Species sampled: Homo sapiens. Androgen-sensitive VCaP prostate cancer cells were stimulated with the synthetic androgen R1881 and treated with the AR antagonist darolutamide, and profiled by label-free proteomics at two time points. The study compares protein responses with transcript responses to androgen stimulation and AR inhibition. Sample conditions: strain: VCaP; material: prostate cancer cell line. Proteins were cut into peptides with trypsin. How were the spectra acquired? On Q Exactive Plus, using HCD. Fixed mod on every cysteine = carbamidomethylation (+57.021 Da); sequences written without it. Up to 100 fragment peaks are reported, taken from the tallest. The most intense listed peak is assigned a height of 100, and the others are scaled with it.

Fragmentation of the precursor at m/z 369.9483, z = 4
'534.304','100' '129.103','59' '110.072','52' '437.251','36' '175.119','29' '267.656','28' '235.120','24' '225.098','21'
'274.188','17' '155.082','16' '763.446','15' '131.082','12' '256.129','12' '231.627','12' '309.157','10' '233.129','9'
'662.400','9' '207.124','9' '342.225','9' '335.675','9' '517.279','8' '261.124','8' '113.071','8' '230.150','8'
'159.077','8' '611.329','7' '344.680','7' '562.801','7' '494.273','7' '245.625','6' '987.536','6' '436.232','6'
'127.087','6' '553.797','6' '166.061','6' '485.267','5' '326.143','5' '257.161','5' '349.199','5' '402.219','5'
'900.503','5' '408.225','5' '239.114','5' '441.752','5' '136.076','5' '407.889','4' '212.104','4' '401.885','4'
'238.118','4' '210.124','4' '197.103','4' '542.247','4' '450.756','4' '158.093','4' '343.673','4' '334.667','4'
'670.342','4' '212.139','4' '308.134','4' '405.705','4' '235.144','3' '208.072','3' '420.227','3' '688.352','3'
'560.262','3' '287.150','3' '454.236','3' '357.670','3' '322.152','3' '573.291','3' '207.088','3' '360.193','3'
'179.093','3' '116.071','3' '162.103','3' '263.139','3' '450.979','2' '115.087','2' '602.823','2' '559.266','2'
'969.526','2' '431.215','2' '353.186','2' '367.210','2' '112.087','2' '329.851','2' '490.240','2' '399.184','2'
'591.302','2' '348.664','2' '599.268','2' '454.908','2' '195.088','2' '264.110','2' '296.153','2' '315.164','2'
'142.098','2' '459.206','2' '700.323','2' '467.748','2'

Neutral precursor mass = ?
In daltons, 1475.764, from (m/z − 1.00728) × 4.

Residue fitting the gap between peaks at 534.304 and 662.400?
They sit 128.096 apart, and that matches lysine (K) (residue mass 128.095).

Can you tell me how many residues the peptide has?
Residue count: 13.

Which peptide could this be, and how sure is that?
PGTPHSHTKPYVR
Confidence: almost certain, 99%

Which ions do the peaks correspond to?
175.119  y1 +R
274.188  y2 +V
437.251  y3 +Y
534.304  y4 +P
267.656  y4²⁺
662.400  y5 +K
763.446  y6 +T
900.503  y7 +H
450.756  y7²⁺
987.536  y8 +S
494.273  y8²⁺
329.851  y8³⁺
562.801  y9²⁺ +H
611.329  y10²⁺ +P
407.889  y10³⁺
155.082  b2 +PG
256.129  b3 +T
353.186  b4 +P
490.240  b5 +H
245.625  b5²⁺
357.670  b7²⁺ +SH
315.164  b9³⁺ +TK
158.093  y1-NH3
257.161  y2-NH3
420.227  y3-NH3
517.279  y4-NH3
441.752  y7-H2O²⁺
969.526  y8-H2O
485.267  y8-H2O²⁺
553.797  y9-H2O²⁺
238.118  b3-H2O
559.266  b6-H2O
348.664  b7-H2O²⁺
399.184  b8-H2O²⁺
127.087  a2
131.082  int(GT-CO)
159.077  int(GT)
197.103  int(HS-CO)
207.088  int(HS-H2O)
207.124  int(PH-CO)
212.139  int(TK-H2O)
225.098  int(HS)
230.150  int(TK)
233.129  int(PY-CO)
235.120  int(PH)
235.144  int(YV-CO)
239.114  int(HT)
261.124  int(PY)
263.139  int(YV)
322.152  int(PHS)
349.199  int(HTK-H2O)
360.193  int(PYV)
367.210  int(HTK)
560.262  int(PHSHT)
688.352  int(PHSHTK)
110.072  imm H
112.087  imm R-NH3
136.076  imm Y
408.225  y10³⁺+i

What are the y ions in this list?
y1, y2, y3, y4, y5, y6, y7, y8, y9 and y10.

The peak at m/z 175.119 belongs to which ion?
The ion observed at m/z 175.119 is y1. It represents the last residue (R), charge 1+.

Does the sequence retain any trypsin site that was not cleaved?
No missed cleavages.

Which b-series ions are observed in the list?
b2, b3, b4, b5, b7 and b9.